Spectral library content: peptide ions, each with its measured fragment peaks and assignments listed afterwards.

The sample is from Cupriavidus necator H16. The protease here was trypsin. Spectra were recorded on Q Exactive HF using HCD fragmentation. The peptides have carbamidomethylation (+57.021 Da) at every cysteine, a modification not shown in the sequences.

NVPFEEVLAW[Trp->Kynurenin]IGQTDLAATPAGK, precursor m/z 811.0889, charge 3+
Ion at 169.097, int. 15 int(PA)
Ion at 171.113, int. 6 int(IG)
Ion at 174.055, int. 7
Ion at 175.119, int. 5
Ion at 185.128, int. 5 int(LA)
Ion at 185.165, int. 4 int(VL-CO)
Ion at 186.087, int. 6 int(GQ)
Ion at 186.124, int. 100 a2
Ion at 191.081, int. 13
Ion at 201.124, int. 4 int(EV-CO)
Ion at 204.134, int. 13 y2
Ion at 213.160, int. 4 int(VL)
Ion at 214.119, int. 27 b2
Ion at 217.134, int. 11 int(PF-CO)
Ion at 226.118, int. 4 int(PAG)
Ion at 229.118, int. 5 int(EV)
Ion at 245.128, int. 11 int(PF)
Ion at 262.119, int. 15 int(AW[Trp->Kynurenin])
Ion at 275.171, int. 5 y3
Ion at 276.170, int. 4
Ion at 286.140, int. 4
Ion at 311.172, int. 4 b3
Ion at 354.215, int. 5 y4-H2O
Ion at 358.161, int. 4 int(EEV)
Ion at 372.224, int. 89 y4
Ion at 374.171, int. 19 int(PFE)
Ion at 375.203, int. 8 int(LAW[Trp->Kynurenin])
Ion at 473.272, int. 27 y5
Ion at 503.213, int. 35 int(PFEE)
Ion at 515.246, int. 5
Ion at 526.298, int. 4 y6-H2O
Ion at 544.309, int. 24 y6
Ion at 574.289, int. 7
Ion at 584.271, int. 4
Ion at 602.282, int. 36 int(PFEEV)
Ion at 615.346, int. 33 y7
Ion at 687.382, int. 5
Ion at 715.366, int. 33 int(PFEEVL)
Ion at 728.430, int. 18 y8
Ion at 731.407, int. 4
Ion at 758.410, int. 4
Ion at 786.404, int. 33
Ion at 800.387, int. 4
Ion at 803.431, int. 8
Ion at 815.392, int. 12 b7
Ion at 843.457, int. 26 y9
Ion at 928.477, int. 11 b8
Ion at 944.504, int. 32 y10
Ion at 976.477, int. 30
Ion at 999.519, int. 8 b9
Ion at 1055.540, int. 5 y11-NH3
Ion at 1061.547, int. 4
Ion at 1072.567, int. 12 y11
Ion at 1089.565, int. 10
Ion at 1111.573, int. 12 y12-H2O
Ion at 1112.569, int. 13 y12-NH3
Ion at 1129.585, int. 68 y12
Ion at 1132.570, int. 4
Ion at 1189.594, int. 4 b10
Ion at 1210.534, int. 4
Ion at 1242.673, int. 15 y13
Ion at 1432.745, int. 9 y14
Ion at 1503.782, int. 12 y15
Ion at 1616.862, int. 6 y16
ID confidence: probable, 90%

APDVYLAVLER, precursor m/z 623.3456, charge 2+
Ion at 86.097, int. 28 imm L/I
Ion at 101.071, int. 2
Ion at 102.055, int. 2 imm E
Ion at 110.072, int. 3
Ion at 120.081, int. 7
Ion at 129.102, int. 4
Ion at 130.086, int. 2
Ion at 136.076, int. 10 imm Y
Ion at 141.102, int. 30 a2
Ion at 143.118, int. 4 int(AV-CO)
Ion at 147.113, int. 4
Ion at 169.097, int. 18 b2
Ion at 171.113, int. 3 int(AV)
Ion at 175.119, int. 21 y1
Ion at 185.092, int. 6 int(PD-CO)
Ion at 185.165, int. 7 int(VL-CO)
Ion at 187.108, int. 7 int(DV-CO)
Ion at 201.123, int. 2
Ion at 213.087, int. 50 int(PD)
Ion at 213.160, int. 5 int(VL)
Ion at 215.103, int. 3 int(DV)
Ion at 215.140, int. 2 int(LE-CO)
Ion at 218.150, int. 2
Ion at 243.134, int. 2 int(LE)
Ion at 249.161, int. 2 int(YL-CO)
Ion at 263.139, int. 2 int(VY)
Ion at 266.114, int. 4 b3-H2O
Ion at 267.117, int. 5
Ion at 277.155, int. 2 int(YL)
Ion at 284.124, int. 55 b3
Ion at 284.160, int. 7
Ion at 287.135, int. 2 y2-NH3
Ion at 304.161, int. 5 y2
Ion at 312.155, int. 35 int(PDV)
Ion at 330.166, int. 2
Ion at 355.198, int. 35 a4
Ion at 378.166, int. 3 int(DVY)
Ion at 383.193, int. 21 b4
Ion at 400.220, int. 3 y3-NH3
Ion at 417.245, int. 11 y3
Ion at 429.214, int. 2
Ion at 447.224, int. 6
Ion at 447.260, int. 2 int(VYLA)
Ion at 474.268, int. 2
Ion at 475.219, int. 11 int(PDVY)
Ion at 516.315, int. 19 y4
Ion at 518.261, int. 9 a5
Ion at 546.256, int. 6 b5
Ion at 560.307, int. 3
Ion at 587.351, int. 58 y5
Ion at 587.827, int. 16 y10++
Ion at 601.368, int. 2
Ion at 631.346, int. 4 a6
Ion at 659.340, int. 5 b6
Ion at 700.435, int. 60 y6
Ion at 730.386, int. 2
Ion at 772.393, int. 2
Ion at 773.407, int. 2
Ion at 829.447, int. 2 b8
Ion at 846.474, int. 2 y7-NH3
Ion at 863.499, int. 100 y7
Ion at 962.568, int. 26 y8
Ion at 1077.595, int. 42 y9
Ion at 1174.649, int. 3 y10
ID confidence: confident, 99%

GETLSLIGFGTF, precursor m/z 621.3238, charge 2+
Ion at 86.097, int. 100 imm L/I
Ion at 89.060, int. 9
Ion at 102.055, int. 10 imm E
Ion at 110.072, int. 7
Ion at 120.081, int. 85 imm F
Ion at 129.102, int. 40
Ion at 131.082, int. 20
Ion at 133.086, int. 9
Ion at 136.076, int. 10
Ion at 141.066, int. 10
Ion at 147.113, int. 10
Ion at 157.097, int. 36
Ion at 159.077, int. 49 a2
Ion at 166.086, int. 100 y1
Ion at 173.129, int. 9 int(LS-CO)
Ion at 177.102, int. 18 int(GF-CO)
Ion at 187.071, int. 41 b2
Ion at 187.144, int. 22 int(TL-CO)
Ion at 199.181, int. 12 int(LI-CO)
Ion at 201.124, int. 22 int(LS)
Ion at 205.098, int. 21 int(GF)
Ion at 215.139, int. 15 int(TL)
Ion at 223.108, int. 9
Ion at 227.176, int. 12 int(LI)
Ion at 249.123, int. 15 y2-H2O
Ion at 262.118, int. 13 int(GFG)
Ion at 267.134, int. 37 y2
Ion at 270.109, int. 40 b3-H2O
Ion at 270.181, int. 33
Ion at 284.160, int. 8
Ion at 288.119, int. 45 b3
Ion at 296.197, int. 13 int(LSL-H2O)
Ion at 306.145, int. 48 y3-H2O
Ion at 314.207, int. 9 int(LSL)
Ion at 317.161, int. 9
Ion at 318.145, int. 14
Ion at 324.155, int. 18 y3
Ion at 335.172, int. 10
Ion at 345.156, int. 15
Ion at 353.219, int. 8
Ion at 355.198, int. 12
Ion at 363.166, int. 51 int(GFGT)
Ion at 383.193, int. 17 b4-H2O
Ion at 397.244, int. 11
Ion at 401.203, int. 7 b4
Ion at 435.187, int. 22
Ion at 452.214, int. 16
Ion at 453.217, int. 18 y4-H2O
Ion at 458.240, int. 10
Ion at 470.224, int. 17 b5-H2O
Ion at 488.235, int. 8 b5
Ion at 492.225, int. 8
Ion at 510.235, int. 54 y5-H2O
Ion at 528.246, int. 15 y5
Ion at 544.254, int. 11
Ion at 565.298, int. 18
Ion at 583.309, int. 17 b6-H2O
Ion at 601.320, int. 9 b6
Ion at 623.319, int. 16 y6-H2O
Ion at 641.330, int. 21 y6
Ion at 689.420, int. 12
Ion at 802.506, int. 8
Ion at 871.470, int. 25
Ion at 970.539, int. 14
ID confidence: confident, 99%